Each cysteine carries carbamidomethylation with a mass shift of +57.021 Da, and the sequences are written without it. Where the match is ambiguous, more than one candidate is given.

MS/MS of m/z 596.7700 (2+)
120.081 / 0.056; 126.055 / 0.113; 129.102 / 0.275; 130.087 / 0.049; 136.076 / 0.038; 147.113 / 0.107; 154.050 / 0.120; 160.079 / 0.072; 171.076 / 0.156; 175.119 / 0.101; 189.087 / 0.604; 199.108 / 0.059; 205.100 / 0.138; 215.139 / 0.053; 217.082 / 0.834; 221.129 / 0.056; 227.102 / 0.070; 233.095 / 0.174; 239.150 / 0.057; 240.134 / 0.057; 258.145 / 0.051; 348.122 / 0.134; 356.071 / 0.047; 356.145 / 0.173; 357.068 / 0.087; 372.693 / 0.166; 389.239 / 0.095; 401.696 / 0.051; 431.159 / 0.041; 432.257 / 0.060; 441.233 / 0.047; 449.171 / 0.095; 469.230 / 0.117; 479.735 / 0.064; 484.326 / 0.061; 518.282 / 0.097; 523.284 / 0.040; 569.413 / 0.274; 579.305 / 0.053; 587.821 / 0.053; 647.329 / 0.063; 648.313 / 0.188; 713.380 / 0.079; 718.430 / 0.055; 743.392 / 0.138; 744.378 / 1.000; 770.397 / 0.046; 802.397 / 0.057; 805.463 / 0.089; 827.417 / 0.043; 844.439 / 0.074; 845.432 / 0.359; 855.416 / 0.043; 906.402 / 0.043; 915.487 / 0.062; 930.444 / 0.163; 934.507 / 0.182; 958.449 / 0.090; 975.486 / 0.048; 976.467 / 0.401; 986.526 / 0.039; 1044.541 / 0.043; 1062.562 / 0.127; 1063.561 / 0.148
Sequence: SEMTPEELQ[Deamidated]K - high
PTMs: deamidation on Q9
Calculated monoisotopic mass: 1191.5329 Da
Precursor mass error: -6.3 ppm
From protein: Small nuclear ribonucleoprotein Sm D2 (SNRPD2, P62316)
Protein positions: 9-18
Observed mass: 1191.525 Da
Residues the ladder does not order: S1-E2, L8-Q9
Matched peaks:
120.081 / 0.056 [?]; 126.055 / 0.113 [?]; 129.102 / 0.275 [y1-H2O]; 130.087 / 0.049 [y1-NH3]; 136.076 / 0.038 [?]; 147.113 / 0.107 [y1]; 154.050 / 0.120 [?]; 160.079 / 0.072 [?]; 171.076 / 0.156 [?]; 175.119 / 0.101 [?]; 189.087 / 0.604 [a2]; 199.108 / 0.059 [internal TP]; 205.100 / 0.138 [internal MT-CO]; 215.139 / 0.053 [?]; 217.082 / 0.834 [b2]; 221.129 / 0.056 [?]; 227.102 / 0.070 [internal PE]; 233.095 / 0.174 [internal MT]; 239.150 / 0.057 [?]; 240.134 / 0.057 [?]; 258.145 / 0.051 [y2-H2O]; 348.122 / 0.134 [b3]; 356.071 / 0.047 [?]; 356.145 / 0.173 [internal PEE]; 357.068 / 0.087 [?]; 372.693 / 0.166 [y6²⁺]; 389.239 / 0.095 [y3]; 401.696 / 0.051 [?]; 431.159 / 0.041 [b4-H2O]; 432.257 / 0.060 [?]; 441.233 / 0.047 [?]; 449.171 / 0.095 [b4]; 469.230 / 0.117 [internal PEEL]; 479.735 / 0.064 [y8-H2O²⁺]; 484.326 / 0.061 [?]; 518.282 / 0.097 [y4]; 523.284 / 0.040 [?]; 569.413 / 0.274 [?]; 579.305 / 0.053 [?]; 587.821 / 0.053 [?]; 647.329 / 0.063 [y5]; 648.313 / 0.188 [?]; 713.380 / 0.079 [?]; 718.430 / 0.055 [?]; 743.392 / 0.138 [?]; 744.378 / 1.000 [y6]; 770.397 / 0.046 [?]; 802.397 / 0.057 [?]; 805.463 / 0.089 [?]; 827.417 / 0.043 [y7-H2O]; 844.439 / 0.074 [?]; 845.432 / 0.359 [y7]; 855.416 / 0.043 [?]; 906.402 / 0.043 [?]; 915.487 / 0.062 [?]; 930.444 / 0.163 [?]; 934.507 / 0.182 [?]; 958.449 / 0.090 [y8-H2O]; 975.486 / 0.048 [?]; 976.467 / 0.401 [y8]; 986.526 / 0.039 [?]; 1044.541 / 0.043 [?]; 1062.562 / 0.127 [?]; 1063.561 / 0.148 [?]

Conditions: The sample analysed here came from Homo sapiens. The proteins underwent trypsin digestion. Fragmentation used: HCD.